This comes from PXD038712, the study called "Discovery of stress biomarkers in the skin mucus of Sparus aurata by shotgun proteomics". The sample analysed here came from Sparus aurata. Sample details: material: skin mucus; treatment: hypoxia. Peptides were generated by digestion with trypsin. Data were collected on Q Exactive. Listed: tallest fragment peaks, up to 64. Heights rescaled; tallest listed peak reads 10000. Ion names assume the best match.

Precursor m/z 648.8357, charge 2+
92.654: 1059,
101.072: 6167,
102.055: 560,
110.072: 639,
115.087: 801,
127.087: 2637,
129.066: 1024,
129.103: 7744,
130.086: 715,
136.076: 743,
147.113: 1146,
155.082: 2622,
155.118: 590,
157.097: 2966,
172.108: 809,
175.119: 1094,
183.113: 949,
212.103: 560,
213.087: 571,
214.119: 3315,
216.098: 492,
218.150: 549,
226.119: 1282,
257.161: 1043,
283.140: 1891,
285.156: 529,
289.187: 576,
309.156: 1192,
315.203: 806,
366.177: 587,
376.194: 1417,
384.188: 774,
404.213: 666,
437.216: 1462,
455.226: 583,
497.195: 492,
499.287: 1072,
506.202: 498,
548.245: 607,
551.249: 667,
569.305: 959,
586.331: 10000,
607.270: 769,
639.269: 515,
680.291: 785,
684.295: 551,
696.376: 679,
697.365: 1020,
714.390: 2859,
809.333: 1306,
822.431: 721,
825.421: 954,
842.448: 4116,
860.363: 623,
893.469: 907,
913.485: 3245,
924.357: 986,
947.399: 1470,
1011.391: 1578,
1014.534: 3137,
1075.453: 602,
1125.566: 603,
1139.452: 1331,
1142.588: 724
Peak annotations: y1 175.12 | y3 376.19 | y5 586.33 | y6 714.39 | y7 842.45 | y8 913.49 | y9 1014.53 | y10 1142.59 | b2 155.08 | b3 283.14 | b4 384.19 | b5 455.23 | y5-NH3 569.31 | y6-H2O 696.38 | y6-NH3 697.37 | y7-NH3 825.42 | y10-NH3 1125.57 | b4-H2O 366.18 | b5-H2O 437.22 | a2 127.09 | internal PQ 226.12 | immonium Q 101.07
Call: GPQTAQQPLSNR
Chance of being right: 99%
Formula: C53H89N19O19
Monoisotopic mass: 1295.6582 Da
Precursor error: -1.1 ppm
Cleavages seen: 8 of 11
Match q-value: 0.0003
From protein: Protein transport protein SEC23 (sec23a, A0A671YHF0)
Taxon: Sparus aurata
Precursor neutral mass: 1295.657 Da
Order not shown by the fragments: G1-P2, P8-L9, S10-N11
Likely also present: GVGASDEEM(ox)DAAK, 2+, precursor 648.27. Ions: y1 147.11 | b2 157.10 | b3 214.12 | y2 218.15 | b4 285.16 | y3 289.19 | y4 404.21 | y5 551.25 | y6 680.29 | y7 809.33 | y8 924.36 | y9 1011.39 | y11 1139.45